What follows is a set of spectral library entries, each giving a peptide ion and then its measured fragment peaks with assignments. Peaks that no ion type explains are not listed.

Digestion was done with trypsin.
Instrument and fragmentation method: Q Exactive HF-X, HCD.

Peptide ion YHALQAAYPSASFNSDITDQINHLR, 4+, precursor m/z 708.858
mass=136.077;height=100 [Imm-Y]
mass=755.393;height=56 [b7]
mass=957.982;height=43 [y17(2+)]
mass=857.422;height=37 [y15-17(2+)]
mass=638.990;height=25 [y17(3+)]
mass=918.457;height=24 [b8]
mass=684.355;height=23 [b6]
mass=996.534;height=20 [y8]
mass=909.454;height=16 [y16(2+)]
mass=539.311;height=14 [y4]
mass=865.939;height=13 [y15(2+)]
mass=830.416;height=13 [y14(2+)]
mass=175.121;height=12 [y1]
mass=120.082;height=11 [Imm-F]
mass=780.458;height=11 [y6]
mass=372.171;height=10 [b3]
mass=895.486;height=9 [y7]
mass=613.318;height=9 [b5]
Confidence: 0.99

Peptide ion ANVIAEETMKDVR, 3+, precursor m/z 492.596
mass=274.191;height=100 [y2]
mass=186.090;height=79 [b2]
mass=539.770;height=47 [y9(2+)]
mass=596.313;height=24 [y10(2+)]
mass=169.063;height=22 [b2-17]
mass=1078.532;height=18 [y9]
mass=185.167;height=17 [int. VI-28]
mass=285.159;height=17 [b3]
mass=878.450;height=15 [y7]
mass=749.407;height=15 [y6]
mass=201.090;height=13 [int. AE]
mass=1007.494;height=13 [y8]
mass=504.250;height=9 [y8(2+)]
mass=185.131;height=9 [int. IA]
mass=517.316;height=9 [y4]
mass=157.136;height=8 [int. IA-28]
mass=173.094;height=8 [int. AE-28]
mass=645.849;height=8 [y11(2+)]
mass=439.729;height=8 [y7(2+)]
mass=175.122;height=7 [y1]
mass=158.094;height=7 [a2]
mass=213.162;height=7 [int. VI]
mass=495.248;height=6 [y8-18(2+)]
mass=430.725;height=6 [y7-18(2+)]
Confidence: 0.99

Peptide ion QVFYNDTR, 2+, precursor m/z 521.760
mass=276.170;height=100 [y2]
mass=815.378;height=88 [y6]
mass=120.083;height=78 [Imm-F]
mass=200.142;height=56 [a2]
mass=668.308;height=48 [y5]
mass=136.078;height=44 [Imm-Y]
mass=505.242;height=41 [y4]
mass=512.752;height=28 [precursor-18(2+)]
mass=175.121;height=25 [y1]
mass=210.127;height=25 [b2-18]
mass=749.333;height=17 [b6-18]
mass=228.137;height=14 [b2]
mass=538.270;height=8 [b4]
mass=357.195;height=7 [b3-18]
Confidence: 0.99

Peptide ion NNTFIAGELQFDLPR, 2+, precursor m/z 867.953
mass=1145.610;height=100 [y10]
mass=1074.572;height=68 [y9]
mass=1258.693;height=46 [y11]
mass=1405.763;height=30 [y12]
mass=229.096;height=29 [b2]
mass=272.175;height=28 [y2]
mass=385.263;height=27 [y3]
mass=312.134;height=25 [b3-18]
mass=332.201;height=24 [int. FIA]
mass=120.083;height=21 [Imm-F]
mass=888.510;height=20 [y7]
mass=459.200;height=18 [b4-18]
mass=330.145;height=17 [b3]
mass=175.122;height=15 [y1]
mass=775.426;height=13 [y6]
Confidence: 0.99

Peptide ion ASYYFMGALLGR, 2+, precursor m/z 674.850
mass=136.077;height=100 [Imm-Y]
mass=864.487;height=72 [y8]
mass=717.417;height=59 [y7]
mass=586.374;height=57 [y6]
mass=304.133;height=42 [b3-18]
mass=1027.553;height=38 [y9]
mass=299.143;height=16 [int. YY-28]
mass=322.143;height=15 [b3]
mass=232.143;height=12 [y2]
mass=327.138;height=10 [int. YY]
mass=120.083;height=10 [Imm-F]
mass=529.352;height=9 [y5]
mass=458.313;height=9 [y4]
mass=345.229;height=7 [y3]
mass=457.213;height=7 [a4]
mass=283.147;height=6 [int. YF-28]
mass=311.142;height=6 [int. YF]
mass=175.121;height=6 [y1]
mass=474.206;height=5 [int. YYF]
mass=185.131;height=5 [int. AL]
mass=414.171;height=5 [int. SYY]
mass=159.079;height=5 [b2]
mass=485.208;height=4 [b4]
mass=1190.614;height=4 [y10]
mass=157.135;height=4 [int. AL-28]
mass=131.083;height=3 [a2]
mass=396.160;height=3 [int. SYY-18]
Confidence: 0.99